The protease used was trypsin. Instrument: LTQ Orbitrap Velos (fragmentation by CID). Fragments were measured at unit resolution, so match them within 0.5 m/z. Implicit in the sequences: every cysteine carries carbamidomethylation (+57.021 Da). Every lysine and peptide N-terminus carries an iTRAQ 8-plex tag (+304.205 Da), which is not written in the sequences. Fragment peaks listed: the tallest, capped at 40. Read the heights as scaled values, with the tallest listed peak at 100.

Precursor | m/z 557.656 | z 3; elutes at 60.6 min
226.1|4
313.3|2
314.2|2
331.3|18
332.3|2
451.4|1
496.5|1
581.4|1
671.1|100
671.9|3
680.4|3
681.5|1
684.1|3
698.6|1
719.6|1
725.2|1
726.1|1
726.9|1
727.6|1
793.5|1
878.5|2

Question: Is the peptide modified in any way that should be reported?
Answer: Negative.

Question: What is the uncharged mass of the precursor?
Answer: It comes to 1669.946 Da, via (m/z − 1.00728) × 3.

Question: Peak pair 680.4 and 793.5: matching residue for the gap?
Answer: A difference of 113.1 is observed; it matches leucine or isoleucine (L/I), residue mass 113.1.

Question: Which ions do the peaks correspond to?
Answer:
331.3: y3 +PQS
878.5: y5 +DK
581.4: b2 +FE
680.4: b3 +V
793.5: b4 +L
671.1: b6(2+) +DK
313.3: y3-H2O
681.5: b3 isotope

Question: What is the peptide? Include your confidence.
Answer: FEVLDKPQS (high)